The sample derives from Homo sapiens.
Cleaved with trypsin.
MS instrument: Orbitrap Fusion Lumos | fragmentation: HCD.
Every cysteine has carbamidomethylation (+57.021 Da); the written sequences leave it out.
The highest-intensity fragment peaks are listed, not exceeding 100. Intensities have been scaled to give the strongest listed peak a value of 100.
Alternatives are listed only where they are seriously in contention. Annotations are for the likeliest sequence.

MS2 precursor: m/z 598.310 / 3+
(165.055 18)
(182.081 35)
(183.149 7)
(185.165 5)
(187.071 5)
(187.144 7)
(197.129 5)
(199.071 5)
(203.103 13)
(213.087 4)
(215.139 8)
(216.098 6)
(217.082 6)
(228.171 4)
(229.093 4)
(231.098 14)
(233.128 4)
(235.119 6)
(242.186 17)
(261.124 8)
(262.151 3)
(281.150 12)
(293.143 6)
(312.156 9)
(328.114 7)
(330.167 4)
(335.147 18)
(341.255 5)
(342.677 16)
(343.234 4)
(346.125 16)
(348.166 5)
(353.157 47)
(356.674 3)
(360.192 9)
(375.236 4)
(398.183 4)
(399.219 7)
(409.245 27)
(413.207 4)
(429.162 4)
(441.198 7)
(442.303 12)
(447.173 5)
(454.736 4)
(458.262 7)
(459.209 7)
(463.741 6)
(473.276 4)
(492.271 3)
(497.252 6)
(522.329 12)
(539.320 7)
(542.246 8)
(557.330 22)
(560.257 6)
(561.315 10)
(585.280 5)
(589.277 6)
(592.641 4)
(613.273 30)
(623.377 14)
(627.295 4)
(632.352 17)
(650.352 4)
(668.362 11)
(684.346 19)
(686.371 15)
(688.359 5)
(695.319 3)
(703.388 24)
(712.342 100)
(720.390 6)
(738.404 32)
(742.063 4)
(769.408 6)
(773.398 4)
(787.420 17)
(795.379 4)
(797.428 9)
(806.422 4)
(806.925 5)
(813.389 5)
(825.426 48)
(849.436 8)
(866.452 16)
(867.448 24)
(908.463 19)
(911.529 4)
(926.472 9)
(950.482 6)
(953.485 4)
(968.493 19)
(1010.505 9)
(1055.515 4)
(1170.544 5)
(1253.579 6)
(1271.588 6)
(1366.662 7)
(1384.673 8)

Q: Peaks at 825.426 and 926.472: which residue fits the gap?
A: Between the peaks lies a gap of 101.046, matching threonine (T), for which the residue mass is 101.048.

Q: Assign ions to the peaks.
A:
* 182.081 = y1 +Y
* 281.150 = y2 +V
* 409.245 = y3 +K
* 522.329 = y4 +L
* 623.377 = y5 +T
* 738.404 = y6 +D
* 867.448 = y7 +E
* 968.493 = y8 +T
* 216.098 = b2 +SQ
* 353.157 = b3 +H
* 613.273 = b5 +PY
* 712.342 = b6 +V
* 356.674 = b6^2+
* 825.426 = b7 +L
* 926.472 = b8 +T
* 463.741 = b8^2+
* 1055.515 = b9 +E
* 1170.544 = b10 +D
* 1271.588 = b11 +T
* 1384.673 = b12 +L
* 806.422 = b14^2+ +KV
* 720.390 = y6-18
* 849.436 = y7-18
* 950.482 = y8-18
* 199.071 = b2-17
* 335.147 = b3-18
* 695.319 = b6-17
* 908.463 = b8-18
* 454.736 = b8-18^2+
* 1253.579 = b11-18
* 627.295 = b11-18^2+
* 1366.662 = b12-18
* 585.280 = a5
* 684.346 = a6
* 797.428 = a7
* 187.144 = int LT-28
* 197.129 = int LT-18
* 203.103 = int TE-28
* 213.087 = int TE-18
* 215.139 = int LT
* 217.082 = int DT
* 228.171 = int KV
* 231.098 = int TE
* 233.128 = int PY-28
* 235.119 = int HP
* 242.186 = int LK
* 261.124 = int PY
* 312.156 = int DTL-18
* 328.114 = int TED-18
* 330.167 = int DTL
* 341.255 = int LKV
* 343.234 = int TLK
* 346.125 = int TED
* 360.192 = int PYV
* 398.183 = int HPY
* 442.303 = int TLKV
* 447.173 = int TEDT
* 458.262 = int DTLK
* 459.209 = int LTED
* 473.276 = int PYVL
* 497.252 = int HPYV
* 806.925 = b14^2+ isotope

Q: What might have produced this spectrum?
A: SQHPYVLTEDTLKVY [secure, 99%]

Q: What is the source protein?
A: Collagen alpha-3(VI) chain (COL6A3, P12111), residues 1919 to 1933.